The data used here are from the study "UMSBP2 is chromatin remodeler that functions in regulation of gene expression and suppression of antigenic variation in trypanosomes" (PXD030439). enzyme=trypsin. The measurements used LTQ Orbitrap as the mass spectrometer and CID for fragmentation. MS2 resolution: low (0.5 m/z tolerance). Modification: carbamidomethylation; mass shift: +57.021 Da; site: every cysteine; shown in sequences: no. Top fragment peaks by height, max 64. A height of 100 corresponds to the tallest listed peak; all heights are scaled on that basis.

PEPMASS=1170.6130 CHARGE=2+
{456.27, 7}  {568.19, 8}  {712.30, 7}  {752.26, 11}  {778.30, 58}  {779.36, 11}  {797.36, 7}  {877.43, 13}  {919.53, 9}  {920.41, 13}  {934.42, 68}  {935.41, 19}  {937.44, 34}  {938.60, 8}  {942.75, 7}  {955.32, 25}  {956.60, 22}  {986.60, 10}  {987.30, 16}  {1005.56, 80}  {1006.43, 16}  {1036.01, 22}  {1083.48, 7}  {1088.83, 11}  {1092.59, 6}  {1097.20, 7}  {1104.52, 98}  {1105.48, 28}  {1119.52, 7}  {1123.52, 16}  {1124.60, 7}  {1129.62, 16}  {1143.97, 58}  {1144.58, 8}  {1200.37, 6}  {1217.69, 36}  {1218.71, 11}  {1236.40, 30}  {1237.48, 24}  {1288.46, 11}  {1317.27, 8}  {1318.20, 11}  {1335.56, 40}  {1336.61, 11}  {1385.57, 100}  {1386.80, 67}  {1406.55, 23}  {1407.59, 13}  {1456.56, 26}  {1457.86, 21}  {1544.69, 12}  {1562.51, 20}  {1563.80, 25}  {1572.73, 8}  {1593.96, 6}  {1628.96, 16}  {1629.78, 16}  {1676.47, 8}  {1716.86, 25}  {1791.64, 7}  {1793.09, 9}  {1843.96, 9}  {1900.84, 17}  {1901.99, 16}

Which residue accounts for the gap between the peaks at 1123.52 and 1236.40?
The observed gap, 112.88, agrees with the residue mass of leucine or isoleucine (L/I), 113.08.

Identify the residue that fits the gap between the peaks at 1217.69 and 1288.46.
The spacing of 70.77 matches alanine (A), whose residue mass is 71.04.

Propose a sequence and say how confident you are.
GVLVAGQSGDAPAIVAGVNDSDLSK
Chance of being right: 99%

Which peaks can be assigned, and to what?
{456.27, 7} [n/a]  {568.19, 8} [n/a]  {712.30, 7} [b8]  {752.26, 11} [b9-NH3]  {778.30, 58} [y7]  {779.36, 11} [y7 iso1]  {797.36, 7} [n/a]  {877.43, 13} [y8]  {919.53, 9} [n/a]  {920.41, 13} [n/a]  {934.42, 68} [y9]  {935.41, 19} [y9 iso1]  {937.44, 34} [b11-H2O]  {938.60, 8} [b11-H2O iso1]  {942.75, 7} [n/a]  {955.32, 25} [b11]  {956.60, 22} [n/a]  {986.60, 10} [y21 2+]  {987.30, 16} [y10-H2O]  {1005.56, 80} [y10]  {1006.43, 16} [y10 iso1]  {1036.01, 22} [y22 2+]  {1083.48, 7} [y23-H2O 2+]  {1088.83, 11} [n/a]  {1092.59, 6} [y23 2+]  {1097.20, 7} [n/a]  {1104.52, 98} [y11]  {1105.48, 28} [n/a]  {1119.52, 7} [n/a]  {1123.52, 16} [b13]  {1124.60, 7} [b13 iso1]  {1129.62, 16} [n/a]  {1143.97, 58} [n/a]  {1144.58, 8} [n/a]  {1200.37, 6} [y12-NH3]  {1217.69, 36} [y12]  {1218.71, 11} [y12 iso1]  {1236.40, 30} [b14]  {1237.48, 24} [b14 iso1]  {1288.46, 11} [y13]  {1317.27, 8} [n/a]  {1318.20, 11} [n/a]  {1335.56, 40} [b15]  {1336.61, 11} [b15 iso1]  {1385.57, 100} [y14]  {1386.80, 67} [n/a]  {1406.55, 23} [b16]  {1407.59, 13} [b16 iso1]  {1456.56, 26} [y15]  {1457.86, 21} [n/a]  {1544.69, 12} [b18-H2O]  {1562.51, 20} [b18]  {1563.80, 25} [n/a]  {1572.73, 8} [n/a]  {1593.96, 6} [n/a]  {1628.96, 16} [n/a]  {1629.78, 16} [n/a]  {1676.47, 8} [n/a]  {1716.86, 25} [n/a]  {1791.64, 7} [b20]  {1793.09, 9} [n/a]  {1843.96, 9} [y19]  {1900.84, 17} [y20]  {1901.99, 16} [y20 iso1]

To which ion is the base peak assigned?
m/z 1385.57 is identified as y14, representing the last 14 residues (PAIVAGVNDSDLSK), charge 1+.

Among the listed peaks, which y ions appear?
y7, y8, y9, y10, y11, y12, y13, y14, y15, y19, y20, y21, y22 and y23.

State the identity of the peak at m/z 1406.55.
m/z 1406.55 is due to b16, that is, the first 16 residues (GVLVAGQSGDAPAIVA), charge 1+.

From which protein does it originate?
Glyceraldehyde-3-phosphate dehydrogenase, putative (Tb09.211.1370, Q38E18), residues 131 to 155.